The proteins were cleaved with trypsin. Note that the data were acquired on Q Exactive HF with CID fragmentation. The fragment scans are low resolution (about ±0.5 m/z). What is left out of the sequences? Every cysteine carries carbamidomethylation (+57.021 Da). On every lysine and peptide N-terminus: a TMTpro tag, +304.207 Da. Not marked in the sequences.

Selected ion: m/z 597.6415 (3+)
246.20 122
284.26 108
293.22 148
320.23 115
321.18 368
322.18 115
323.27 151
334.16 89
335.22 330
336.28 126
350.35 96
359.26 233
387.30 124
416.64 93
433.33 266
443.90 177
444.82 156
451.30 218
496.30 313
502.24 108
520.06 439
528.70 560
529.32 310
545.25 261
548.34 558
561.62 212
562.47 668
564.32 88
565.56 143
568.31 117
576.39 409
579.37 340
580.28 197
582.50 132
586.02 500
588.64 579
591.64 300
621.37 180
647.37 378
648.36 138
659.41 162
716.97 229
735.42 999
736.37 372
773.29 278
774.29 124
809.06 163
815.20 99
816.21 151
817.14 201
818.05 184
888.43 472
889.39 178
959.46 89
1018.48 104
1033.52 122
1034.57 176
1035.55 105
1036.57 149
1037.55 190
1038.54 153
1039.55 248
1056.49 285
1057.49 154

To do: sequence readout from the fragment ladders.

The neutral mass calculated from the precursor m/z 597.6415 and charge 3+ is 1789.903 Da.

y ions: C-terminus first, starting mass water plus a proton (19.018):
y2 246.20: +227.18 = tentatively A + R, or L/I + N, or Q + V, order unknown
y3 359.26: +113.06 = L/I
y4 496.30: +137.04 = H
y5 659.41: +163.11 = Y
y7 888.43: +229.02 = tentatively D + N, or Q + T, order unknown
y8 959.46: +71.03 = A
y9 1056.49: +97.03 = P
What remains between the final y ion and the whole peptide (MH+)? 734.42 = a gap, not read here

b series | from N-terminus | start H+ (1.007):
b1 433.33: +432.32 = Q with the terminal +304.21
b3 621.37: +188.04 = tentatively G + M, or S + T, order unknown
b4 735.42: +114.05 = N
b 1018.48: +283.06 = tentatively P + W, order unknown

Between the cleavages of b 1018.48 and y 888.43, by the precursor mass: 114.99 = D
Between the cleavages of b 1018.48 and y 659.41, by the precursor mass: 114.03 = N

The steps fix Q(188.04 Da)NPADNYHL(227.18 Da), where a mass stands for residues that they leave open. Any L could be I.

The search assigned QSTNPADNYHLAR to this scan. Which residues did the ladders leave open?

Gap 188.04 -> ST (188.080)
Gap 227.18 -> AR (227.138)
The whole peptide comes to 1789.903 Da, against 1789.903 measured.

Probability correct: 0.99
Fragment assignments:
* 735.42 = b4
* 528.70 = y9^2
* 586.02 = y10^2
* 888.43 = y7
* 736.37 = b4 isotope
* 496.30 = y4
* 591.64 = precursor-H2O^3
* 1056.49 = y9
* 773.29 = b11^2 or y6
* 433.33 = b1
* 359.26 = y3
* 716.97 = b10^2
* 621.37 = b3
* 889.39 = y7 isotope
* 809.06 = b12^2
* 659.41 = y5
* 1057.49 = y9 isotope
* 387.30 = y6^2
* 246.20 = y2
* 1018.48 = b7
* 959.46 = y8